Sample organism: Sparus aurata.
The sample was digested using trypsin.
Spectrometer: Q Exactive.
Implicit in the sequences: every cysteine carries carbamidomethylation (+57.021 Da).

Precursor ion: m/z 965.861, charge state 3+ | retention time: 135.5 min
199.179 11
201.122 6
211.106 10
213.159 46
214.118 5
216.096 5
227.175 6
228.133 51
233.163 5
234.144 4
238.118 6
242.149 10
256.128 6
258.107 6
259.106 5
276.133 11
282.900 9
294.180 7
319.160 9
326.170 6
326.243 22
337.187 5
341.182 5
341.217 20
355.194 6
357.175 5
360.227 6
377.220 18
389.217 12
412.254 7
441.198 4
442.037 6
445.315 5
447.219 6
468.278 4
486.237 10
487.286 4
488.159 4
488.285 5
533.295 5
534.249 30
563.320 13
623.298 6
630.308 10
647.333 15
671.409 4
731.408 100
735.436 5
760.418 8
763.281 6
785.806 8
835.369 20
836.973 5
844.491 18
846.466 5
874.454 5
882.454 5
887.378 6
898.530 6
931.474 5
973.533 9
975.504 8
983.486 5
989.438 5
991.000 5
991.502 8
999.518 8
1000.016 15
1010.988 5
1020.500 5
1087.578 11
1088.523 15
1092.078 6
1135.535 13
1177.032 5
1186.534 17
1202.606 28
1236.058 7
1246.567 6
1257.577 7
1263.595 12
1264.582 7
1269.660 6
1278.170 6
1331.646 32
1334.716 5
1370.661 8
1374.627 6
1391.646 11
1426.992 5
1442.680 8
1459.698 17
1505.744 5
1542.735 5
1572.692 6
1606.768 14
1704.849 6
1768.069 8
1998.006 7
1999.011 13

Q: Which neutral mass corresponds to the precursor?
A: 2894.561 Da = 3 × (m/z − 1.00728).

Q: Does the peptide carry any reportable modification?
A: No reportable modification.

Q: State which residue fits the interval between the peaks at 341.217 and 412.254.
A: Gap: 71.037 | Match: alanine (A) | Residue mass: 71.037

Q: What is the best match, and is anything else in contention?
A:
1. VQLATSLGKPPVSLLQQCTNILSQGDK	very strong

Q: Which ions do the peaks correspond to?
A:
319.160	y3
447.219	y4
534.249	y5
647.333	y6
760.418	y7
874.454	y8
975.504	y9
1135.535	y10
1263.595	y11
1391.646	y12
1704.849	y15
1998.006	y18
999.518	y18^2
1092.078	y20^2
1278.170	y24^2
1334.716	y25^2
228.133	b2
341.217	b3
412.254	b4
898.530	b9
630.308	y6-NH3
1246.567	y11-NH3
623.298	y11-H2O^2
1374.627	y12-NH3
991.000	y18-NH3^2
1269.660	y24-NH3^2
211.106	b2-NH3
294.180	internal PPV
991.502	y18-NH3^2 iso1
1000.016	y18^2 iso1
1999.011	y18 iso1

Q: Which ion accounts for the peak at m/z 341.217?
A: m/z 341.217, ion b3, the first 3 residues (VQL), charge 1+.

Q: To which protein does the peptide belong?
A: General vesicular transport factor p115 (USO1, A0A671WUZ8), residues 481 to 507.

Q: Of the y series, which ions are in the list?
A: y3, y4, y5, y6, y7, y8, y9, y10, y11, y12, y15, y18, y20, y24 and y25.

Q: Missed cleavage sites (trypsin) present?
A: Missed cleavages: none.